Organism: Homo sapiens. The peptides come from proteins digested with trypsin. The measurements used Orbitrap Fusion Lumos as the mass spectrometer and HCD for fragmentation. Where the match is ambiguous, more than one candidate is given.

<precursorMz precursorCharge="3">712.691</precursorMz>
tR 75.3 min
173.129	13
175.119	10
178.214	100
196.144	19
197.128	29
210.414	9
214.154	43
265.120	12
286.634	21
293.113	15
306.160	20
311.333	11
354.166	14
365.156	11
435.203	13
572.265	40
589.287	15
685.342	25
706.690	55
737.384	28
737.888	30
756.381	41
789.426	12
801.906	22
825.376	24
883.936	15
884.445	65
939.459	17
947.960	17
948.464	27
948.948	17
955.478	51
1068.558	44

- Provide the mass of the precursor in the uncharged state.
  2135.051 Da = 3 × (m/z − 1.00728).

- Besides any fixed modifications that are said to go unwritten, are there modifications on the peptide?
  Yes; a diglycine remnant of ubiquitin on K7.

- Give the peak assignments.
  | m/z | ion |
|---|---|
| 175.119 | y1 |
| 214.154 | a2 |
| 265.120 | EY-CO internal |
| 286.634 | y4++ |
| 293.113 | EY internal |
| 306.160 | y2 |
| 354.166 | b3-NH3 |
| 435.203 | y3 |
| 572.265 | y4 |
| 685.342 | y5 |
| 706.690 | p-H2O+++ |
| 737.384 | y11++ |
| 737.888 | y11++ M+1 |
| 756.381 | y6 |
| 801.906 | y12++ |
| 884.445 | y7 |
| 947.960 | y14++ |
| 948.464 | y14++ M+1 |
| 955.478 | y8 |
| 1068.558 | y9 |

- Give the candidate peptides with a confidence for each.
  QIEYEYK[GG]LAQALHEMR (99%)

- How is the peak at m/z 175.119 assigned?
  Peak m/z 175.119 -> y1: the last residue (R), charge 1+.

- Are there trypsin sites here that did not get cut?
  Missed cleavages: none.